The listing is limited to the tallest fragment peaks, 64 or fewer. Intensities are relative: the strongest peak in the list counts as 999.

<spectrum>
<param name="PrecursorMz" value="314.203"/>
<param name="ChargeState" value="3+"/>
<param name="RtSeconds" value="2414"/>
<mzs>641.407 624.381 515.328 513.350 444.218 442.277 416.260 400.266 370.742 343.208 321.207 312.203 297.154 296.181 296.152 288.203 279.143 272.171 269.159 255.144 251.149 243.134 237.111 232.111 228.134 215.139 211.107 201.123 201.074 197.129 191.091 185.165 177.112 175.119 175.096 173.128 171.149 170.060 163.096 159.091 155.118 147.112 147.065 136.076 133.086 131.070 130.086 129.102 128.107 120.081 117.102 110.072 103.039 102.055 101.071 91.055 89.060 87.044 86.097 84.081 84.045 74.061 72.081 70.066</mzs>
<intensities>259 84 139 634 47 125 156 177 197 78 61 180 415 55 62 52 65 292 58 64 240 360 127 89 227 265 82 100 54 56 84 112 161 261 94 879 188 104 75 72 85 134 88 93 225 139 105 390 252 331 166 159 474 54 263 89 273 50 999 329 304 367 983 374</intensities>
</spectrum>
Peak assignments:
y(1) +R: 175.119
y(2) +P: 272.171
y(3) +K: 400.266
y(4) +L: 513.350
y(5) +Q: 641.407
y(5) 2+: 321.207
y(6) 2+ +V: 370.742
b(2) +TV: 201.123
y(2)-NH3: 255.144
y(5)-NH3: 624.381
a(1): 74.061
a(2): 173.128
internal VQ: 228.134
immonium P: 70.066
immonium V: 72.081
immonium Q-NH3: 84.045
immonium K-NH3: 84.081
immonium L/I: 86.097
immonium Q: 101.071
Candidates, best first:
1) TVVQLKPR (confidence 99%)
Modified residues: none | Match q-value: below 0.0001 | Source protein: Dystonin (Dst, Q91ZU6) | Residues: 872-879 | Observed mass: 939.587 Da | Order not fixed by the main ion series: T1-V2

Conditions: Sampled organism(s): Mus musculus. Whole brain lysate pretreated with GDP or GTPγS; anti-Gαo or control IgG crosslinked-bead IP; short SDS-PAGE gel plug, in-gel trypsin digestion; nanoACQUITY UPLC C18, Q Exactive Plus DDA HCD. Recorded for this sample: material: whole brain lysate immunoprecipitate; treatment: anti-Gαo IP, GDP; dose: 100 µM nucleotide; extract: gel plug in-gel tryptic digest. Digest: trypsin. The data come from Q Exactive Plus.